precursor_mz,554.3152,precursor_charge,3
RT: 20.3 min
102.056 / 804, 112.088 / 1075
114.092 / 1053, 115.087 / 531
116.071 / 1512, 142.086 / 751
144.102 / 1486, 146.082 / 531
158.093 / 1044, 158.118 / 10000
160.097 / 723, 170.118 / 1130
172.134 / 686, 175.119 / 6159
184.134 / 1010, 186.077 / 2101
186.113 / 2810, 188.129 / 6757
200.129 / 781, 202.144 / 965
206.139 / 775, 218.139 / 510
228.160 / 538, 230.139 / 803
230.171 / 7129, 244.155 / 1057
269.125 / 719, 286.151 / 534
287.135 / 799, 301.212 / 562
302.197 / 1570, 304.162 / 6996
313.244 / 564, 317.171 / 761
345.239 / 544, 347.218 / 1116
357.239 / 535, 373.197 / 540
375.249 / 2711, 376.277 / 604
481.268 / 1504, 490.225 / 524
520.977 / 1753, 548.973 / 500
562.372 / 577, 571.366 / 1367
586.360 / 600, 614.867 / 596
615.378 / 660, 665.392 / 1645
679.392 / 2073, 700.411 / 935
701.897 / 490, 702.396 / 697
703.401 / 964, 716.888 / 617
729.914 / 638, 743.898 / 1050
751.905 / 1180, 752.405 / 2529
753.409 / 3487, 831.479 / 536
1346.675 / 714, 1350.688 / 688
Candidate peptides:
- [+229.1629]-IK[+100.0160]ENK[+229.1629]GEER (90%)
Molecular formula: C65[13C]8H123N17[15N]2O24 | Precursor mass error: +2.4 ppm | Share of listed intensity explained: 33% | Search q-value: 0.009 | Source protein: Hexokinase-2 (Hk2, O08528) | Location: 397-405 | Organism: Mus musculus | Order not shown by the fragments: I1-K2, N4-K5
What each peak is: y1 (175.119); y2 (304.162); y4 (490.225); y6^2 (481.268); b2 (571.366); b3 (700.411); b5^2 (586.360); b6^2 (614.867); b7^2 (679.392); y1-NH3 (158.093); y2-H2O (286.151); y2-NH3 (287.135); E immonium (102.056); R-NH3 immonium (112.088); tag ion (230.171)

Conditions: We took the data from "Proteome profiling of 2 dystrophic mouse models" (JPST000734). Material from Mus musculus was analysed. Recorded for this sample: strain: C57BL/6 background; material: tibialis anterior muscle; health: mixed: healthy and Duchenne muscular dystrophy models; multiplexed genotypes: wild type, mdx, mdx52 (3 mice each); fraction: IEF fraction 49. The peptides result from digestion with trypsin. Instrument: Q Exactive, HCD.